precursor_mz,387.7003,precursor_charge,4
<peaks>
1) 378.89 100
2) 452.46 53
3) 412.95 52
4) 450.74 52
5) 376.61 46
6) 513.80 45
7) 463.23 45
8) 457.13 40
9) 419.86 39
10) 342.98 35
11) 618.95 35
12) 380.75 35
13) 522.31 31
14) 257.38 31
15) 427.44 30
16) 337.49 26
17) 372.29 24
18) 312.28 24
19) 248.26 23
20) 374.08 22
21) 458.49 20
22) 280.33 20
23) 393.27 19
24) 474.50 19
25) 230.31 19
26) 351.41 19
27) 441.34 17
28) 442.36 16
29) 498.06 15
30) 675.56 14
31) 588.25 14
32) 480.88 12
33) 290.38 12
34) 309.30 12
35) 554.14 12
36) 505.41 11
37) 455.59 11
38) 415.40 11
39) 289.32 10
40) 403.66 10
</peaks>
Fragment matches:
  312.28 y(2)+ +HR
  441.34 y(3)+ +E
  588.25 y(4)+ +F
  351.41 y(5)++ +L
  419.86 y(6)++ +H
  280.33 y(6)+++
  463.23 y(7)++ +S
  513.80 y(8)++ +T
  393.27 b(1)+ +(+229.16)-Y
  522.31 b(2)+ +E
  480.88 b(6)++
  618.95 b(8)++ +FE
  415.40 b(5)-H2O++
Suggested sequence: (+229.16)-YETSHLFEHR
P(correct): 0.99
Modifications: a TMT 6/10/11-plex tag on the N-terminus
Elemental formula: C67[13C]4H103N18[15N]O20
Theoretical neutral mass: 1546.7731 Da
Mass error: -0.7 ppm
Intensity explained: 31%
Bond coverage: 8 of 9
Source protein: DUF541 domain-containing protein (PAPYR_2589, A0ABQ8UTR7)
Position in protein: 142-151
Measured neutral mass: 1546.772 Da
Order not fixed by the main ion series: H9-R10

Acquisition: The biological source of the sample is Paratrimastix pyriformis. Recorded for this sample: material: cells; tmt channels: differential centrifugation subcellular fractions (LOPIT). Cleavage enzyme: trypsin. The peptide ions were fragmented by CID; the mass spectrometer was Orbitrap Fusion. Low-resolution MS/MS; allow 0.5 m/z on fragment masses.